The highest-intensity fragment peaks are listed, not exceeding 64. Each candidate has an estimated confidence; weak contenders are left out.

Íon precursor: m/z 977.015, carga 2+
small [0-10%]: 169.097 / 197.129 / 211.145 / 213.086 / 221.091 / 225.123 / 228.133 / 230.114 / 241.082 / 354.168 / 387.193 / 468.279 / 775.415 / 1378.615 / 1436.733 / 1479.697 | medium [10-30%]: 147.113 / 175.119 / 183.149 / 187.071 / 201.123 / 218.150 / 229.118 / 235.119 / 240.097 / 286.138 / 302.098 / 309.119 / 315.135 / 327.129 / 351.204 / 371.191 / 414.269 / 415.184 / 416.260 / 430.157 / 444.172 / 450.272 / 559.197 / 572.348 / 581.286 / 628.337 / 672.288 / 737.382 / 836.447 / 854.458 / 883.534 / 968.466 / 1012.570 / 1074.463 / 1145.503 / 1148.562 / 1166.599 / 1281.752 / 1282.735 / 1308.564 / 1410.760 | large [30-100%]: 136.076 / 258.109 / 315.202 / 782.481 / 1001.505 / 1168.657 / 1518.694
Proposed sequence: LDGEQEIGVETPIGTVPAK
Confidence: 0.99
Modifications: none; Elemental formula: C85H141N21O31; Cleavages seen: 14 of 18; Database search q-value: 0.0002; From protein: Phosphoenolpyruvate carboxykinase [GTP] (pck-2, O02286); Position in protein: 575-593; Species: Caenorhabditis elegans; Order not fixed by the main ion series: L1-D2, G8-V9, P12-I13, G14-T15
Fragment matches: 147.113: y1+; 169.097: internal-PA; 183.149: internal-PI-CO; 187.071: internal-GE; 197.129: internal-VP; 201.123: a2+; 211.145: internal-PI; 218.150: y2+; 229.118: b2+; 230.114: internal-EQ-CO; 240.097: internal-EQ-H2O; 258.109: internal-EQ; 286.138: b3+; 302.098: internal-DGE; 315.202: y3+; 371.191: internal-QEI; 414.269: y4+; 415.184: b4+; 430.157: internal-DGEQ; 444.172: internal-GEQE; 468.279: internal-PIGTV; 572.348: y6+; 672.288: b6+; 782.481: y8+; 854.458: y17-NH3++; 883.534: y9+; 1012.570: y10+; 1168.657: y12+; 1281.752: y13+; 1410.760: y14+

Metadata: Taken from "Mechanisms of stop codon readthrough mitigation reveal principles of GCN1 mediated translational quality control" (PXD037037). The study's record names Caenorhabditis elegans and Homo sapiens. Protease for the digest: trypsin. Fragmentation: HCD; instrument: Q Exactive HF.